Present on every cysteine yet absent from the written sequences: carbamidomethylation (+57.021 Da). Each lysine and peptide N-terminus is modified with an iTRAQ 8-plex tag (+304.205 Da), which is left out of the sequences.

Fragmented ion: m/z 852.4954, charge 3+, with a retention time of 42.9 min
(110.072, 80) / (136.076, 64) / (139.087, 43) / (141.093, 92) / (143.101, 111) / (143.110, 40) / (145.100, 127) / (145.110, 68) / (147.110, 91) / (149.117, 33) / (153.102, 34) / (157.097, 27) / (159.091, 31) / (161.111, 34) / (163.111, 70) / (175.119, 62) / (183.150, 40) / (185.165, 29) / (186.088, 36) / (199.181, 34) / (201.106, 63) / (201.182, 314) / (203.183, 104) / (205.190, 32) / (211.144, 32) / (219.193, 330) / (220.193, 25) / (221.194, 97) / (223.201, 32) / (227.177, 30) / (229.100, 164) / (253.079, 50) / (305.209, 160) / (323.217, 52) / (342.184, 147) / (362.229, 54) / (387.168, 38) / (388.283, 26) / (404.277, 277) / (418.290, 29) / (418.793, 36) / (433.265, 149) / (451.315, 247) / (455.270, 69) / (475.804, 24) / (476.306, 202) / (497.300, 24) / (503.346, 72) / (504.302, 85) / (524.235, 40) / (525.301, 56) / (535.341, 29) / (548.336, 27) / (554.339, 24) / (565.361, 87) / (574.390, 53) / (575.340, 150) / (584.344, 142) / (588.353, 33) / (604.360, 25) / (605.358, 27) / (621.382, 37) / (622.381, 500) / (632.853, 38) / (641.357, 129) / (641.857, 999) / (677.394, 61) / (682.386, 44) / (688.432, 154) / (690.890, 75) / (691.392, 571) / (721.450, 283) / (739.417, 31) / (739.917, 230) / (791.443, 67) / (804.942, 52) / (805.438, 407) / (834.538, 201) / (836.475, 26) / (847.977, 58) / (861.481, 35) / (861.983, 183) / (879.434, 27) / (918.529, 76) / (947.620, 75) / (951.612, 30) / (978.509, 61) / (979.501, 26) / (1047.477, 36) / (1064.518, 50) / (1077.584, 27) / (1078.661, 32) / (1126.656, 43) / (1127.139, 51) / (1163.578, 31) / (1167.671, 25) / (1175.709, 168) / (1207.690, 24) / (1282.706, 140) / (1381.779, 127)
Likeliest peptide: unknown
Precursor neutral mass: 2554.464 Da

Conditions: Derived from Penaeus vannamei. Experimental condition: material: hepatopancreas; treatment: white spot syndrome virus infection; time: 12 h post infection. The digesting enzyme was trypsin. The peptides were measured on Q Exactive HF.